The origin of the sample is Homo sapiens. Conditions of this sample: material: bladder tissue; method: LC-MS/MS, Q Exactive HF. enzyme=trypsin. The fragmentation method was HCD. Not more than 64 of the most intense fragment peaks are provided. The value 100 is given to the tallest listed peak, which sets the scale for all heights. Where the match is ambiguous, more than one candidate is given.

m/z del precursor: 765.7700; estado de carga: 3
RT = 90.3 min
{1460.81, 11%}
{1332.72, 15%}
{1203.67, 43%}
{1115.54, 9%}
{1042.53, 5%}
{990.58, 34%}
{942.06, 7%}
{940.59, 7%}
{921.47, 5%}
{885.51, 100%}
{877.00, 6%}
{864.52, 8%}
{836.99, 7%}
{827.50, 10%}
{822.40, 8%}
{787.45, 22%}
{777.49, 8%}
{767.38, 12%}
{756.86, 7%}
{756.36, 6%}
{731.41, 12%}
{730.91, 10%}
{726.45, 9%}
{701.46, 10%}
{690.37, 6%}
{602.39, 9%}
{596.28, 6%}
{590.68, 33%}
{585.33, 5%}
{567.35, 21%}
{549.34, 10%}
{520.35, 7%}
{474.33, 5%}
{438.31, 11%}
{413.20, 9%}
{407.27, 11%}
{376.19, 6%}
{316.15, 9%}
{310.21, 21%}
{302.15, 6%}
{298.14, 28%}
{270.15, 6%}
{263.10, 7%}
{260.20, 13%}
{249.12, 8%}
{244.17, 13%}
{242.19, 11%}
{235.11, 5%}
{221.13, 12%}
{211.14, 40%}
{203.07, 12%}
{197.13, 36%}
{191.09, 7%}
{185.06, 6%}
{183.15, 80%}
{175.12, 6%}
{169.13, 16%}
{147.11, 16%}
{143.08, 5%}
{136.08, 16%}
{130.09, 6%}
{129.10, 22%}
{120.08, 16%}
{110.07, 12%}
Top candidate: DSIPLPVIKEPNQYVQTILK
Estimated confidence: confident, 99%
Mods: none
Formula: C106H175N25O31
Theoretical neutral mass: 2294.2886 Da
Precursor error: -0.2 ppm
Species: Homo sapiens
Observed mass: 2294.288 Da
Assignments: y15^2 885.51 | internal IP-CO 183.15 | y10 1203.67 | internal IP 211.14 | internal PV 197.13 | y17^2 990.58 | b3-H2O 298.14 | y1-H2O 129.10 | y13^2 787.45 | internal LPV 310.21 | internal PVIKE 567.35 | Y immonium 136.08 | internal PV-CO 169.13 | y1 147.11 | y11 1332.72 | y2 260.20 | y12^2 M+1 731.41 | b2 203.07 | y2-H2O 242.19 | internal PVIK 438.31 | internal PLPV 407.27 | y12 1460.81 | y12^2 730.91 | y6 701.46 | b4 413.20 | b3 316.15 | y5 602.39 | y7 864.52 | internal PLPVI 520.35 | y16^2 942.06 | y14^2 836.99 | y15-NH3^2 877.00 | y1-NH3 130.09 | b2-H2O 185.06 | y4 474.33